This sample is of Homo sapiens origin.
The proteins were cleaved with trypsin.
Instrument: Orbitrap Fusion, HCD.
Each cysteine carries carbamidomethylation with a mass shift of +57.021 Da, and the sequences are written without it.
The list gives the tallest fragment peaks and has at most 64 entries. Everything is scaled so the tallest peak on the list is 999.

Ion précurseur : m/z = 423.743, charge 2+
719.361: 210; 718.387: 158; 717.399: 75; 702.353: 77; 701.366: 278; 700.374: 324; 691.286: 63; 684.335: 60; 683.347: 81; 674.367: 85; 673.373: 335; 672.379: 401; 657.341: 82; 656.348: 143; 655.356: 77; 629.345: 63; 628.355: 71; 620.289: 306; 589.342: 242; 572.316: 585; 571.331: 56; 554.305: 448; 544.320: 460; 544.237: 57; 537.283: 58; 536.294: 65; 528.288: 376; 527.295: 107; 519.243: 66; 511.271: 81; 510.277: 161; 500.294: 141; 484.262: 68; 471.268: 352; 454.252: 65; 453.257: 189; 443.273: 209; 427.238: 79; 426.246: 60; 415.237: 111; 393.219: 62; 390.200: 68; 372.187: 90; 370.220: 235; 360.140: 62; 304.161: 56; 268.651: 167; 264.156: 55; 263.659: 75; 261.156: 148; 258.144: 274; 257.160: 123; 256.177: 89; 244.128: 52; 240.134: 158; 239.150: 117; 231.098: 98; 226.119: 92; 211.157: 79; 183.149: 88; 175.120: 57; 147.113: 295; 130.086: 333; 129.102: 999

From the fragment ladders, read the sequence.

The precursor at m/z 423.743 with charge 2+ has a neutral mass of 845.471 Da.

b ions, from the N-terminus, starting at a proton (1.007):
b2 256.177: +255.170 = a gap (could be R + V, in either order)
b3 370.220: +114.043 = N
b4 471.268: +101.048 = T
b5 572.316: +101.048 = T
b6 700.374: +128.058 = Q
Beyond the last b ion, up to the whole peptide (MH+, less water): 128.09 = K

Result: <255.170>NTTQK, incomplete where a mass is shown.

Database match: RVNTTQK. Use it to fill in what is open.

255.170 = RV (calculated 255.170)
The peptide's calculated mass is 845.472 Da.

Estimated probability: 99%
Peak labels: 129.102 = y1-H2O, 572.316 = b5, 544.320 = a5, 554.305 = b5-H2O, 672.379 = a6, 471.268 = b4, 130.086 = y1-NH3, 700.374 = b6, 147.113 = y1, 258.144 = y2-NH3, 370.220 = b3, 443.273 = a4, 453.257 = b4-H2O, 257.160 = y2-H2O, 239.150 = b2-NH3, 256.177 = b2, 683.347 = b6-NH3